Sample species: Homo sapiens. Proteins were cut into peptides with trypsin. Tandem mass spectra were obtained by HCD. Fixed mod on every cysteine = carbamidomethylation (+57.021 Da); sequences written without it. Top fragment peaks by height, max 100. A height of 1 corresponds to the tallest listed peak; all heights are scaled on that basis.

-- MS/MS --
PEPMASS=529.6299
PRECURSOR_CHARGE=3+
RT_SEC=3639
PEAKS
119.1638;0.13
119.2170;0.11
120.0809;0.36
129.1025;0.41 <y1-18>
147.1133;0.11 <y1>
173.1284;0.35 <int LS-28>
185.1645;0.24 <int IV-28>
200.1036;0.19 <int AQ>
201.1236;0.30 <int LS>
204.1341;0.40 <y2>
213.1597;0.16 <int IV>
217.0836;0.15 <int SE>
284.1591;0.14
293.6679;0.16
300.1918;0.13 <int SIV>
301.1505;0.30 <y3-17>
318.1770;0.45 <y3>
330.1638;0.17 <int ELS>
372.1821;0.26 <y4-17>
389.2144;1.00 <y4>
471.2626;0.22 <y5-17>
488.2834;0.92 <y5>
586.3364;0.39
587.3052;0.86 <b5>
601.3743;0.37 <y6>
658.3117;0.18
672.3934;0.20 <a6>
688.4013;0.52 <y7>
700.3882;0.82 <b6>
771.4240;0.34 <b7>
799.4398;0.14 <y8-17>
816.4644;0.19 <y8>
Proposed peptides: {"KELSEIAQSIVANGK": "99%"}
Mods: none
Theoretical neutral mass: 1585.8675 Da
Precursor error: +0.2 ppm
Intensity explained: 86%
Taxon: Homo sapiens
Order taken from the database: K1-E5